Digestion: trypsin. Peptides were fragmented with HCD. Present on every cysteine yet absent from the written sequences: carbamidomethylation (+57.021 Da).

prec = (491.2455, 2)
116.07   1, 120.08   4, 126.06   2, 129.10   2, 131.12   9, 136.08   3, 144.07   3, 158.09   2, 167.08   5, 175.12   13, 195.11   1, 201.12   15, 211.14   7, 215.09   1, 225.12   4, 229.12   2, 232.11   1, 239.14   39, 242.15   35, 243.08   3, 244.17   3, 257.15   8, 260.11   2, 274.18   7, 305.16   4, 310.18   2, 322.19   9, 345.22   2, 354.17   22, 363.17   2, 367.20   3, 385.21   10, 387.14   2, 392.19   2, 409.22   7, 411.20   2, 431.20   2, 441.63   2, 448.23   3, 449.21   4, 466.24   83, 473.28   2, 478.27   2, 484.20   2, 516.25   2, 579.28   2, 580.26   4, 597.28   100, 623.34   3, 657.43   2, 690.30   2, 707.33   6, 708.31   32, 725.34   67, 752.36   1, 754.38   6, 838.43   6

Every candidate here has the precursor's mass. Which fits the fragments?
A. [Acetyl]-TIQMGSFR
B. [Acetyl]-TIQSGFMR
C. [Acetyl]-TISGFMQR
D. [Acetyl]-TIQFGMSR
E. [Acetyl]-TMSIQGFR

Answer: A

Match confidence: 99%
Peak assignments: {"y1": 175.12, "y2": 322.19, "y3": 409.22, "y4": 466.24, "y5": 597.28, "y6": 725.34, "y6++": 363.17, "y7": 838.43, "b1": 144.07, "b2": 257.15, "b3": 385.21, "b4": 516.25, "y1-NH3": 158.09, "y2-NH3": 305.16, "y3-NH3": 392.19, "y4-H2O": 448.23, "y4-NH3": 449.21, "y5-H2O": 579.28, "y5-NH3": 580.26, "y6-H2O": 707.33, "y6-NH3": 708.31, "y6-H2O++": 354.17, "y7-NH3++": 411.20, "b2-H2O": 239.14, "b3-H2O": 367.20, "a1": 116.07, "int(QM-CO)": 232.11, "int(IQ)": 242.15, "int(QM)": 260.11, "immonium F": 120.08}